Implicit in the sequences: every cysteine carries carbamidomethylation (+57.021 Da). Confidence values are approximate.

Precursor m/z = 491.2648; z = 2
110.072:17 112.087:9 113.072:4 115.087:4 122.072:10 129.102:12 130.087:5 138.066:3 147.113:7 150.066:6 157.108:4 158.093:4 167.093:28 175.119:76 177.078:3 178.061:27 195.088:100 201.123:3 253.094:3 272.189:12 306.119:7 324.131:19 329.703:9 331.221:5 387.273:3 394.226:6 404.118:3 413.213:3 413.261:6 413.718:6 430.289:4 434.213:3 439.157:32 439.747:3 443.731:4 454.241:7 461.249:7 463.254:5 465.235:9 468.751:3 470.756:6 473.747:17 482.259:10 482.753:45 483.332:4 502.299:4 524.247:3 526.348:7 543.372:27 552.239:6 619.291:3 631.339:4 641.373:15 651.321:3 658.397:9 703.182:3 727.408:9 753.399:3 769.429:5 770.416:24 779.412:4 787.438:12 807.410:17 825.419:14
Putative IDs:
1. GHEDLVRR (0.99)
Bonds covered: 6 of 7 | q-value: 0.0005 | Taxon: Burkholderia thailandensis | Neutral mass: 980.515 Da | Order not fixed by the main ion series: G1-H2
Identified fragments:
110.072 17 immonium H
112.087 9 immonium R-NH3
113.072 4 none
115.087 4 none
122.072 10 none
129.102 12 none
130.087 5 none
138.066 3 none
147.113 7 none
150.066 6 none
157.108 4 y1-H2O
158.093 4 y1-NH3
167.093 28 a2
175.119 76 y1
177.078 3 b2-H2O
178.061 27 none
195.088 100 b2
201.123 3 none
253.094 3 none
272.189 12 y4 2+
306.119 7 b3-H2O
324.131 19 b3
329.703 9 y5 2+
331.221 5 y2
387.273 3 none
394.226 6 y6 2+
404.118 3 none
413.213 3 none
413.261 6 y3-NH3
413.718 6 none
430.289 4 y3
434.213 3 none
439.157 32 b4
439.747 3 none
443.731 4 none
454.241 7 y7-NH3 2+
461.249 7 none
463.254 5 none
465.235 9 none
468.751 3 none
470.756 6 none
473.747 17 none
482.259 10 precursor-H2O 2+
482.753 45 precursor-NH3 2+
483.332 4 none
502.299 4 none
524.247 3 a5
526.348 7 y4-NH3
543.372 27 y4
552.239 6 b5
619.291 3 none
631.339 4 none
641.373 15 y5-NH3
651.321 3 b6
658.397 9 y5
703.182 3 none
727.408 9 none
753.399 3 none
769.429 5 y6-H2O
770.416 24 y6-NH3
779.412 4 a7
787.438 12 y6
807.410 17 b7
825.419 14 none

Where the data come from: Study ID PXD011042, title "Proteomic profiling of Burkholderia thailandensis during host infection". Species listed for the study: Homo sapiens and Burkholderia thailandensis. Sample details: extract: total lysate (input); fraction: gel band 9. The digest was prepared with trypsin. The measurements were made on Q Exactive.